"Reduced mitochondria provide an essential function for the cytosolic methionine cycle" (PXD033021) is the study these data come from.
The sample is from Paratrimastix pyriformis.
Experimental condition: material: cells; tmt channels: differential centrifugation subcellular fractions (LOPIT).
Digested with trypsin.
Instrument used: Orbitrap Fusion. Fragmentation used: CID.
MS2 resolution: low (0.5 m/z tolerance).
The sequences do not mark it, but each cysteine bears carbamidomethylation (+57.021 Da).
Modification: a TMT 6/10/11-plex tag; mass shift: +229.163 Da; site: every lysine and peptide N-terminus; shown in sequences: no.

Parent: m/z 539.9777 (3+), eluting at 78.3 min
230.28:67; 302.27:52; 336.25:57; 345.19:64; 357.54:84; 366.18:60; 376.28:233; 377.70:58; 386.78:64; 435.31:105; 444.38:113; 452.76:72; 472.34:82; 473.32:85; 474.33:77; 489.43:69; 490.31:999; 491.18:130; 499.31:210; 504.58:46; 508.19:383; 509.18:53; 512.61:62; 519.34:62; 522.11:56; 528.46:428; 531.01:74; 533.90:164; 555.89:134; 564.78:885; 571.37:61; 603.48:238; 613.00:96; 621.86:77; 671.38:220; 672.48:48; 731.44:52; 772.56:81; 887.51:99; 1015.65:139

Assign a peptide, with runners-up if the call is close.
LEAQTDQLNK - confident

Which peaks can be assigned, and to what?
302.27 [y(3)++] | 366.18 [y(4)++] | 376.28 [y(1)] | 386.78 [b(5)++] | 435.31 [b(6)-H2O++] | 444.38 [a(2) or b(6)++] | 472.34 [b(2)] | 473.32 [y(2)-NH3] | 490.31 [y(2)] | 491.18 [y(2) 13C] | 499.31 [b(7)-H2O++] | 508.19 [b(7)++] | 555.89 [b(8)-H2O++] | 564.78 [b(8)++] | 603.48 [y(3)] | 613.00 [b(9)-H2O++] | 621.86 [b(9)++] | 671.38 [b(4)] | 672.48 [b(4) 13C] | 731.44 [y(4)] | 772.56 [b(5)] | 887.51 [b(6)] | 1015.65 [b(7)]

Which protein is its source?
26S proteasome regulatory subunit 8 (PAPYR_6865, A0ABQ8UED2), residues 26 to 35.